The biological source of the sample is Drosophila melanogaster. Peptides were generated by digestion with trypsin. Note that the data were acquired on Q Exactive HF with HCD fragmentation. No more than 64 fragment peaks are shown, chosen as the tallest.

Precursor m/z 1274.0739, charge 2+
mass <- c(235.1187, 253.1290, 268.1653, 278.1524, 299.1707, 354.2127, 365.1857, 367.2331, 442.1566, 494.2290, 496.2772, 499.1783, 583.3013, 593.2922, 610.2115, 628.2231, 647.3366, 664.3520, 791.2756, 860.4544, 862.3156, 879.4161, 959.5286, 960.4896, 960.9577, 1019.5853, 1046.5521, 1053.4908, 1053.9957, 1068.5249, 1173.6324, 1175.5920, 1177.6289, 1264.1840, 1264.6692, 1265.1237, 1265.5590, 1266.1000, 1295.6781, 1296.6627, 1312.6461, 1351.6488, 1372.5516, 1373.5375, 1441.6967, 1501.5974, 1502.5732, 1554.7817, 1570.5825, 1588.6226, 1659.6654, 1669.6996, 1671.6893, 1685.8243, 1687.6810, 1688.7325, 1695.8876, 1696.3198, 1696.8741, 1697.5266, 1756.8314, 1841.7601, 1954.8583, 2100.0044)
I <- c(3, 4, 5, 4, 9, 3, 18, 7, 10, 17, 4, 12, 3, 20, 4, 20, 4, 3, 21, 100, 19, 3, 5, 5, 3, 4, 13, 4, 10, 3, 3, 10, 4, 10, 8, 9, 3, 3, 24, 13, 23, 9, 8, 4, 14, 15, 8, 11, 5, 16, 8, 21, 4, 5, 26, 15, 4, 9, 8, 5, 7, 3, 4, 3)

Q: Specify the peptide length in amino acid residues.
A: Number of residues: 23.

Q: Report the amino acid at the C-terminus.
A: K, lysine.

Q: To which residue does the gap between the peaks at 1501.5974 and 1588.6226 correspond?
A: Taking the difference yields 87.0252, in agreement with serine (S), residue mass 87.0320.

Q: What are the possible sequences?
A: (-17.03)-QNTDGEYAMLEHESVPGIVESMK (99%)

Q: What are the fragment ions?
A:
268.17,PGI internal
278.15,y2
365.19,y3
367.23,VPGI internal
442.16,b4
494.23,y4
496.28,PGIVE internal
499.18,b5
593.29,y5
610.21,b6-H2O
628.22,b6
791.28,b7
860.45,y8
862.32,b8
959.53,y9
1046.55,y10
1053.49,y19 2+
1175.59,y11
1265.56,prec-NH3 2+
1312.65,y12
1372.55,b12
1441.70,y13
1501.60,b13
1554.78,y14
1570.58,b14-H2O
1588.62,b14
1669.70,b15-H2O
1685.82,y15
1687.68,b15
1756.83,y16
1841.76,b17
1954.86,b18

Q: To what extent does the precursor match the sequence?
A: +1.1 ppm, based on a calculated m/z of 1274.0725.

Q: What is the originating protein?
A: Isocitrate dehydrogenase (NAD(+)) 3 non-catalytic subunit gamma, isoform A (Idh3g, Q8MT18), residues 171 to 193.

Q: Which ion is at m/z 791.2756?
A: m/z 791.2756 is due to b7, that is, the first 7 residues (QNTDGEY), charge 1+.